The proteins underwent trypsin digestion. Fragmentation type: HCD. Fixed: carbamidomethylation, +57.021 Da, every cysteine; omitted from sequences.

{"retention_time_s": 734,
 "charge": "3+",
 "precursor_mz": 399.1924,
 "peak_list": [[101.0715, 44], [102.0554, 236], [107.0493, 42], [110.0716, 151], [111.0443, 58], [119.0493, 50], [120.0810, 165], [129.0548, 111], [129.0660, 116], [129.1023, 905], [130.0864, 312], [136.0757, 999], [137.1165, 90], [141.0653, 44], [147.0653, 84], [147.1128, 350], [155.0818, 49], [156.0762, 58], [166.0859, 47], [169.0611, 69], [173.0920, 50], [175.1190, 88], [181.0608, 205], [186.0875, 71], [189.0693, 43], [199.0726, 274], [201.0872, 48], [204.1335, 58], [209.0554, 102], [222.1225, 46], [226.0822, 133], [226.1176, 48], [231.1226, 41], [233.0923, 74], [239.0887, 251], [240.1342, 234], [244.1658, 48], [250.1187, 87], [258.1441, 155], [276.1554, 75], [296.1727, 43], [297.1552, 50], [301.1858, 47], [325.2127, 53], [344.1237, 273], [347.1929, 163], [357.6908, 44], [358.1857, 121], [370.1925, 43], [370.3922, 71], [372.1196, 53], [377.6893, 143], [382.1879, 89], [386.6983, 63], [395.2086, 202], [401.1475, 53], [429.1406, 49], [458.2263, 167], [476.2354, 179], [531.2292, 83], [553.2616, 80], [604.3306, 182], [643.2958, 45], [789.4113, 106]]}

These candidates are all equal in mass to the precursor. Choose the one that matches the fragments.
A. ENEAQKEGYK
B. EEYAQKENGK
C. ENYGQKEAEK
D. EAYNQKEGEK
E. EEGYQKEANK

Candidate C: ENYGQKEAEK. Matched fragment ions of the b and y series: 1 for A, 2 for B, 7 for C, 3 for D and 2 for E.

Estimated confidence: 0.99
Fragment annotation: 101.0715 = immonium Q | 102.0554 = a1 | 129.1023 = y1-H2O | 130.0864 = y1-NH3 | 136.0757 = immonium Y | 147.1128 = y1 | 173.0920 = int. EA-CO | 186.0875 = int. GQ | 201.0872 = int. EA | 226.0822 = b2-H2O | 258.1441 = y2-H2O | 276.1554 = y2 | 347.1929 = y3 | 357.6908 = y6-H2O²⁺ | 358.1857 = y6-NH3²⁺ | 386.6983 = y7-NH3²⁺ | 395.2086 = y7²⁺ | 458.2263 = y4-H2O | 476.2354 = y4 | 604.3306 = y5 | 789.4113 = y7